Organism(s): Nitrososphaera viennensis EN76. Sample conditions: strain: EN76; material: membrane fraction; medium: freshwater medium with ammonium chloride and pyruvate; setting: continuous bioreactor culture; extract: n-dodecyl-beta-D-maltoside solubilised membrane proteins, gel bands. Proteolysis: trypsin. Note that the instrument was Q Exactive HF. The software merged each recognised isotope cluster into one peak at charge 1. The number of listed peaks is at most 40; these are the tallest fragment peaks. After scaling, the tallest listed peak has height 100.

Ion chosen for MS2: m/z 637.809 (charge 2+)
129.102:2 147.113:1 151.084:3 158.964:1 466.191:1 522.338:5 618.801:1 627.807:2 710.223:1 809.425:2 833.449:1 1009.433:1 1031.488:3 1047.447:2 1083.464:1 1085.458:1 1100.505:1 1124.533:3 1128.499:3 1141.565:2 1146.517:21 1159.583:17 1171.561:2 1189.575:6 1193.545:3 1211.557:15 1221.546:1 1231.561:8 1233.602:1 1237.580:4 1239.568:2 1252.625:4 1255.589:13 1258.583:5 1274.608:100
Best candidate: DDENLALEEVK
P(correct): 0.60
Alternative assignments: none of these (prob. 0.40)
Precursor neutral mass: 1273.603 Da
Interpreted peaks: 147.113 = y1, 1159.583 = y10, 1128.499 = b10, 129.102 = y1-H2O, 1141.565 = y10-H2O, 1100.505 = a10, 1274.608 = parent